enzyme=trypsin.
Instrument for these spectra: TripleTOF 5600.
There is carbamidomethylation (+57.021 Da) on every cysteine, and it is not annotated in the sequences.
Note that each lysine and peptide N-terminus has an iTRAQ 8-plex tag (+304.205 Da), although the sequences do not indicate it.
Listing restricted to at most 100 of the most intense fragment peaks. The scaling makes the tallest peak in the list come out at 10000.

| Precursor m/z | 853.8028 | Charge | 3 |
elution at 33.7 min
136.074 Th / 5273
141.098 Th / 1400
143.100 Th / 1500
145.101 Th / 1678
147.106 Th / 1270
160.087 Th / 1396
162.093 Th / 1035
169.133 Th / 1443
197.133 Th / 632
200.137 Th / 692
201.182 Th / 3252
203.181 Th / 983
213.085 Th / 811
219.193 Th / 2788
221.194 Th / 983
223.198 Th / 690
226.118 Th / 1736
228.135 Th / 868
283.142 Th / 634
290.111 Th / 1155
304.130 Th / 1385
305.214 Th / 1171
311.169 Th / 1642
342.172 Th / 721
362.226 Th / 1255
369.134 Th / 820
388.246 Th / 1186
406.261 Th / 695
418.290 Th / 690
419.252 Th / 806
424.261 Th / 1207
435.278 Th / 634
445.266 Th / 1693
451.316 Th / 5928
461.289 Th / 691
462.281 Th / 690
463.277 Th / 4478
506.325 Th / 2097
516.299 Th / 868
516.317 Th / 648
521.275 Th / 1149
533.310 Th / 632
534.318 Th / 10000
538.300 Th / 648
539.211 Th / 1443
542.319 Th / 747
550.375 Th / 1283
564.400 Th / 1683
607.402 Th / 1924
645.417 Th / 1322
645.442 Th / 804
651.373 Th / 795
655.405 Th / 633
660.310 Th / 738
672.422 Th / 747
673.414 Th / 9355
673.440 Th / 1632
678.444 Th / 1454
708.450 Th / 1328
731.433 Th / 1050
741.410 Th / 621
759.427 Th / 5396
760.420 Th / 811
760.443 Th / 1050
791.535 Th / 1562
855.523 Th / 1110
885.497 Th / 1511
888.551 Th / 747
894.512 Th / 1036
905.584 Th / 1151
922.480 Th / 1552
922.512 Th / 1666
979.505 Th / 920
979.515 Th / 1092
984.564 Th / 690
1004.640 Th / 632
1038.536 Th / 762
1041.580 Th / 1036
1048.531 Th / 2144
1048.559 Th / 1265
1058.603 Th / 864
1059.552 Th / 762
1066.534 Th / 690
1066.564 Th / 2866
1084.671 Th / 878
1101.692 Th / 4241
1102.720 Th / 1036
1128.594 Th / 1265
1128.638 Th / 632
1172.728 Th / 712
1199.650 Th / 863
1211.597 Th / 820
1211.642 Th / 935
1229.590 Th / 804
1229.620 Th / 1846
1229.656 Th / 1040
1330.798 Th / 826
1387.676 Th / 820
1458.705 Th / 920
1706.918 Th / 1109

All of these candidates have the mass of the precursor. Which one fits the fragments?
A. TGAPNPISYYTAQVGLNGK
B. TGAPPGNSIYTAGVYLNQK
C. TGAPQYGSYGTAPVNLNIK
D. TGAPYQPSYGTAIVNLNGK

C - TGAPQYGSYGTAPVNLNIK.

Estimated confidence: confident, 99%
Labelled peaks:
136.074	immonium Y
200.137	internal NL-CO
226.118	internal PQ
228.135	internal NL
305.214	intact tag
311.169	internal PVN
406.261	b1
445.266	b2-H2O
451.316	y1
463.277	b2
506.325	a3
534.318	b3
538.300	internal PVNLN
564.400	y2
678.444	y3
731.433	a5
741.410	b5-H2O
759.427	b5
791.535	y4
888.551	y5-NH3
905.584	y5
922.480	b6
979.515	b7
1004.640	y6
1048.531	b8-H2O
1066.534	b8
1084.671	y7-NH3
1101.692	y7
1172.728	y8
1211.597	b9-H2O
1229.620	b9
1330.798	y10
1387.676	b11
1458.705	b12